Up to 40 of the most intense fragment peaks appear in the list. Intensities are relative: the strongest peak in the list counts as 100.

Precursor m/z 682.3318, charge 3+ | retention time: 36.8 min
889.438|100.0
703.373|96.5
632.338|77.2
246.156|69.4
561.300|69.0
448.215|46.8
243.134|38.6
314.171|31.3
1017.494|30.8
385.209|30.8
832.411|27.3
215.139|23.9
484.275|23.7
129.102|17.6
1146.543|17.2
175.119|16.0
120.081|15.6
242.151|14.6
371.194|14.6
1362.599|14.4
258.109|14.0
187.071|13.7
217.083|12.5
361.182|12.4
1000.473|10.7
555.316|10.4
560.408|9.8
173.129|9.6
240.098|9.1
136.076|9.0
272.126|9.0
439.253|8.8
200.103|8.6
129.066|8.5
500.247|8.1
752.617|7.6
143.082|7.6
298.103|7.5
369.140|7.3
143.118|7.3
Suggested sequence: LEAAVAQSEQ(deam)QGEAALSDAR (very likely)
Monoisotopic mass: 2043.9709 Da
Bonds covered: 17 of 19
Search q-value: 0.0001
Precursor neutral mass: 2043.974 Da
Assigned peaks:
* 175.119 = y1
* 246.156 = y2
* 361.182 = y3
* 448.215 = y4
* 561.300 = y5
* 632.338 = y6
* 703.373 = y7
* 832.411 = y8
* 889.438 = y9
* 1017.494 = y10
* 1146.543 = y11
* 1362.599 = y13
* 243.134 = b2
* 314.171 = b3
* 385.209 = b4
* 484.275 = b5
* 555.316 = b6
* 1000.473 = y10-NH3
* 500.247 = y10-H2O++
* 215.139 = a2
* 143.082 = AA internal
* 187.071 = GE internal
* 200.103 = AQ internal
* 217.083 = SE internal
* 242.151 = AAV internal
* 258.109 = Q(deam)Q internal
* 272.126 = EAA internal
* 371.194 = EAAV internal

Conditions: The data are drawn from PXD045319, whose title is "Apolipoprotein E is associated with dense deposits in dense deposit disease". This one is from Homo sapiens. The sample: material: laser-microdissected glomeruli (FFPE kidney biopsy). Digestion enzyme: trypsin.